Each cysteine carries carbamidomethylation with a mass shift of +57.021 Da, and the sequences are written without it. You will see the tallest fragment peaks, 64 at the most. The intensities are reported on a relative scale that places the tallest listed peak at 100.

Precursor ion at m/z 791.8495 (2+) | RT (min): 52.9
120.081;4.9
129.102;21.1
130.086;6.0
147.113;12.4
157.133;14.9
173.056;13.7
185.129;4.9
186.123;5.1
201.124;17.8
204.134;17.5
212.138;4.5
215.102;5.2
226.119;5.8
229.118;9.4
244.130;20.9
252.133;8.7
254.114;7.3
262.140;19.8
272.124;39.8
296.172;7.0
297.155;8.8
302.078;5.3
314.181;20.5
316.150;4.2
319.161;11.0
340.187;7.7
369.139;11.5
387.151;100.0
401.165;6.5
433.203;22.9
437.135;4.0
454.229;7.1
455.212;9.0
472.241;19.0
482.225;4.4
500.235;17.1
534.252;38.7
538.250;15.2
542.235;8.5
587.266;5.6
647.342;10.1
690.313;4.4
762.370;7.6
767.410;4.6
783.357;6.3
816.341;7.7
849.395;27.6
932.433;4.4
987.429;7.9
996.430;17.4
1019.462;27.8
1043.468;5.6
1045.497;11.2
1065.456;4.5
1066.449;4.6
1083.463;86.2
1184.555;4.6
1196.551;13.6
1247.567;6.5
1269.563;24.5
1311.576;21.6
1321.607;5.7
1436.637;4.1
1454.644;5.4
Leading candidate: DGVDISM[Oxidation]SDITNDGK
Match confidence: 99%
Formula: C62H103N17O29S
Error: +1.0 ppm
Matched intensity: 72%
Bonds covered: 13 of 14
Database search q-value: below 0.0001
Assignments:
120.081;4.9 = unknown
129.102;21.1 = y1-18
130.086;6.0 = y1-17
147.113;12.4 = y1
157.133;14.9 = unknown
173.056;13.7 = b2
185.129;4.9 = unknown
186.123;5.1 = unknown
201.124;17.8 = internal IS
204.134;17.5 = y2
212.138;4.5 = unknown
215.102;5.2 = internal VD
226.119;5.8 = unknown
229.118;9.4 = internal DI
244.130;20.9 = a3
252.133;8.7 = unknown
254.114;7.3 = b3-18
262.140;19.8 = unknown
272.124;39.8 = b3
296.172;7.0 = unknown
297.155;8.8 = unknown
302.078;5.3 = unknown
314.181;20.5 = unknown
316.150;4.2 = internal DIS
319.161;11.0 = y3
340.187;7.7 = unknown
369.139;11.5 = b4-18
387.151;100.0 = b4
401.165;6.5 = unknown
433.203;22.9 = y4
437.135;4.0 = internal SM[Oxidation]SD
454.229;7.1 = unknown
455.212;9.0 = unknown
472.241;19.0 = a5
482.225;4.4 = b5-18
500.235;17.1 = b5
534.252;38.7 = y5
538.250;15.2 = unknown
542.235;8.5 = y10^2
587.266;5.6 = b6
647.342;10.1 = y6
690.313;4.4 = unknown
762.370;7.6 = y7
767.410;4.6 = unknown
783.357;6.3 = unknown
816.341;7.7 = unknown
849.395;27.6 = y8
932.433;4.4 = y9-64
987.429;7.9 = unknown
996.430;17.4 = y9
1019.462;27.8 = y10-64
1043.468;5.6 = unknown
1045.497;11.2 = unknown
1065.456;4.5 = y10-18
1066.449;4.6 = unknown
1083.463;86.2 = y10
1184.555;4.6 = unknown
1196.551;13.6 = y11
1247.567;6.5 = y12-64
1269.563;24.5 = unknown
1311.576;21.6 = y12
1321.607;5.7 = unknown
1436.637;4.1 = unknown
1454.644;5.4 = unknown
Likely interfering peptide: KGQPEGAVYDFEDK (2+, m/z 791.87): b2 186.123, y2 262.140, b3 314.181, y4 538.250, b8 767.410, y6 816.341, y9 1043.468, b10 1045.497, y11 1269.563, b12 1321.607, b13 1436.637, y13 1454.644

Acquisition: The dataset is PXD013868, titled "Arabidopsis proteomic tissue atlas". Organism: Arabidopsis thaliana. The sample: strain: Columbia-0; genotype: wild type. For digestion, trypsin was used. Peptides were fragmented with HCD and the spectra were recorded on Q Exactive HF.